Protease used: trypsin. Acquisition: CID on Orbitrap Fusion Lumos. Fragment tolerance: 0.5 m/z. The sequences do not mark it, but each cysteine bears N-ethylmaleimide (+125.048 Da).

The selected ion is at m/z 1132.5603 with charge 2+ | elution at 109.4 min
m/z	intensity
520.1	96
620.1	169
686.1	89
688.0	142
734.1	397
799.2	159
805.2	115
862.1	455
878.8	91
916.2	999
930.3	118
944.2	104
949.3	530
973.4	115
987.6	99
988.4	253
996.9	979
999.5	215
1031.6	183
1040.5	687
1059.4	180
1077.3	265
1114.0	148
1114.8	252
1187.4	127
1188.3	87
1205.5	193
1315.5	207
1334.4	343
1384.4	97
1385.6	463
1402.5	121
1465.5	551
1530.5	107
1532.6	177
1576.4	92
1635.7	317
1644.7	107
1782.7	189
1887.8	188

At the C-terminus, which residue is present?
That is arginine (R).

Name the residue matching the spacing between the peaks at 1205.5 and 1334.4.
The observed gap, 128.9, agrees with the residue mass of glutamate (E), 129.0.

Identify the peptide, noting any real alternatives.
AISPIFGIMEQQSGANGWTTR
Probability: 99%
Close rivals: nothing close

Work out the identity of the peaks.
620.1 [y5] | 734.1 [y6] | 805.2 [y7] | 862.1 [y8] | 949.3 [y9] | 1077.3 [y10] | 1205.5 [y11] | 1334.4 [y12] | 1465.5 [y13] | 1635.7 [y15] | 1782.7 [y16] | 996.9 [y18(2+)] | 1040.5 [y19(2+)] | 799.2 [b8] | 930.3 [b9] | 1059.4 [b10] | 1187.4 [b11] | 1315.5 [b12] | 1402.5 [b13] | 1530.5 [b15] | 1644.7 [b16] | 1887.8 [b18] | 1031.6 [y19-18(2+)] | 1385.6 [b13-17] | 1188.3 [b11 13C]